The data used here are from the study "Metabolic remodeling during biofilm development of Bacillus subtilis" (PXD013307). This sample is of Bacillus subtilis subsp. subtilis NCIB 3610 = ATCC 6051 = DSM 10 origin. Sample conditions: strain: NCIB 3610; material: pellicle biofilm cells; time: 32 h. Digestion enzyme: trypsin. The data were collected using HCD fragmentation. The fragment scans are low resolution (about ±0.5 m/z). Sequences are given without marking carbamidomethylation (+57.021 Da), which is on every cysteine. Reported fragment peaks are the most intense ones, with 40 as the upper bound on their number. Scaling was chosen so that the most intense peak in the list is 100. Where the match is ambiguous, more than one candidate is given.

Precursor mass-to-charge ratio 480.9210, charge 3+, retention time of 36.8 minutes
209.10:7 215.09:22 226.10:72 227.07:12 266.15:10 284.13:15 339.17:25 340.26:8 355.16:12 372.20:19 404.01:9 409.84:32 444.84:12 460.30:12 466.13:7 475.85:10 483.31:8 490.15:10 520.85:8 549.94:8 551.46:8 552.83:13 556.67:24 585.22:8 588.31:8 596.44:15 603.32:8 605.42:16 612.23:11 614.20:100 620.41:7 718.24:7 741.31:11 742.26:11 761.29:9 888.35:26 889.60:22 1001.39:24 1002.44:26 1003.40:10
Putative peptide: TIPQLFEEQAHK (0.99)
Modified residues: none | Calculated monoisotopic mass: 1439.7409 Da | Precursor error: +0.2 ppm | Bond coverage: 8 of 11 | Source protein: Plipastatin synthase subunit B (ppsB, P39846) | Neutral mass: 1439.741 Da
What each peak is: 215.09: b2, 266.15: y2-18, 284.13: y2, 355.16: y3, 409.84: y10^3, 444.84: y7^2, 466.13: y4-17, 483.31: y4, 612.23: y5, 614.20: y10^2, 741.31: y6, 888.35: y7, 1001.39: y8